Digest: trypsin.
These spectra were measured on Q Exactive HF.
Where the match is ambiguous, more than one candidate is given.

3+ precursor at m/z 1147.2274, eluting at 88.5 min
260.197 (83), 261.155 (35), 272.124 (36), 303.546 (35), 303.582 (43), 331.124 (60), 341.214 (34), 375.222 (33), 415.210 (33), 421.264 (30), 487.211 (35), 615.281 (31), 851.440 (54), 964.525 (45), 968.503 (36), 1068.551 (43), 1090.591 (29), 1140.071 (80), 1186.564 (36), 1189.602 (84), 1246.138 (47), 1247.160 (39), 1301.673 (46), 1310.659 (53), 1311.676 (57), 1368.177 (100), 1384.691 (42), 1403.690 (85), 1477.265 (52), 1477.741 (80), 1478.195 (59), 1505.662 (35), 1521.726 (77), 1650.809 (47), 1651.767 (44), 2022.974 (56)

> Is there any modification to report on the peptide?
Yes: methylation on E12.

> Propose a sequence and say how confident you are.
GVDNTFADELVE(+14.02)LSTALEHQEYISFLEDLK
Assignment confidence: probable

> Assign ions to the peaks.
y23^2 = 1368.177, y24^2 = 1403.690, y20^2 = 1189.602, y2 = 260.197, y19^2 = 1140.071, y12 = 1521.726, int. DNT = 331.124, y17 = 2022.974, y7 = 851.440, y22^2 = 1310.659, y25^2 = 1477.265, y21^2 = 1246.138, y13 = 1650.809, y22-H2O^2 = 1301.673, y8 = 964.525, y18^2 = 1068.551, y11 = 1384.691, b3 = 272.124, y16^2 = 968.503, b5 = 487.211, y3 = 375.222

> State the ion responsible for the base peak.
The m/z 1368.177 peak is y23^2, meaning the last 23 residues (DELVELSTALEHQEYISFLEDLK), charge 2+.

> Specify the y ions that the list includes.
y2, y3, y7, y8, y11, y12, y13, y16, y17, y18, y19, y20, y21, y22, y23, y24 and y25.

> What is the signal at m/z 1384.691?
m/z 1384.691 is due to y11, that is, the last 11 residues (QEYISFLEDLK), charge 1+.